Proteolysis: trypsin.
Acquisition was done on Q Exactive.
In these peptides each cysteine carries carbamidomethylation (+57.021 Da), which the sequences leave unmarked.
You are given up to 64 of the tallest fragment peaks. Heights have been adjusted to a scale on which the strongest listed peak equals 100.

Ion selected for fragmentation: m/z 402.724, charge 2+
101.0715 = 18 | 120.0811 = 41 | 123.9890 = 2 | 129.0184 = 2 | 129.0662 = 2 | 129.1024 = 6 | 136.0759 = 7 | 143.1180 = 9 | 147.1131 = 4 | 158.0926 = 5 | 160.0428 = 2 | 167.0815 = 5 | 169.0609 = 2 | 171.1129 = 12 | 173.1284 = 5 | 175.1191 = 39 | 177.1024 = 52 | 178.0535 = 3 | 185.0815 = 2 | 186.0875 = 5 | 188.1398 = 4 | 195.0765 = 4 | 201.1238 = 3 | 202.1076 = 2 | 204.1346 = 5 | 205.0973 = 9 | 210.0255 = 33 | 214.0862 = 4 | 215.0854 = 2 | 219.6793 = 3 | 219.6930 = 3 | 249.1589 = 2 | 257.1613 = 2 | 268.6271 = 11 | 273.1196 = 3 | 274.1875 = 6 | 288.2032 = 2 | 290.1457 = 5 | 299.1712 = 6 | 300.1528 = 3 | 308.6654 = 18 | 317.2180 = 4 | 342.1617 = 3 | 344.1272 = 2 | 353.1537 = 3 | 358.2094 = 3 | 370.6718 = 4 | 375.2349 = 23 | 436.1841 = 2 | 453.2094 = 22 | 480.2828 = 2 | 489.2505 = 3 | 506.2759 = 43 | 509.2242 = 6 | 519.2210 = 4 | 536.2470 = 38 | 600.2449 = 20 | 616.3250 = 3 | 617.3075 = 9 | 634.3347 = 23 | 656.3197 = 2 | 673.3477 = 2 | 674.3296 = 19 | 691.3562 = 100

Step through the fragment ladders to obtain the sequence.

Charge 2+ and m/z 402.724 put the neutral mass of the precursor at 803.433 Da.

From a start of water plus a proton (19.018), the y ions read from the C-terminal end:
y1 175.1191: +156.1013 = R
y2 274.1875: +99.0684 = V
y3 375.2349: +101.0474 = T
y4 506.2759: +131.0410 = M
y5 634.3347: +128.0588 = Q
y6 691.3562: +57.0215 = G
Gap from the last y ion to MH+: 113.08 = L/I

Take a proton (1.007) as the start and read the b series from the N-terminus:
b2 171.1129: +170.1056 = a gap (could be A + V, or G + L/I, in either order)
b3 299.1712: +128.0583 = Q

Spectrum assigned to LGQMTVR (calc. 803.432 Da). Note that the steps do not separate L from I.

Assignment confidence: very high
Peak identities: 691.3562: y6, 506.2759: y4, 175.1191: y1, 634.3347: y5, 375.2349: y3, 674.3296: y6-NH3, 101.0715: immonium Q, 308.6654: y5-H2O++, 171.1129: b2, 617.3075: y5-NH3, 143.1180: a2, 274.1875: y2, 299.1712: b3, 186.0875: internal GQ, 158.0926: y1-NH3, 173.1284: internal TV-CO, 358.2094: y3-NH3, 616.3250: y5-H2O, 489.2505: y4-NH3, 201.1238: internal TV, 257.1613: y2-NH3, 673.3477: y6-H2O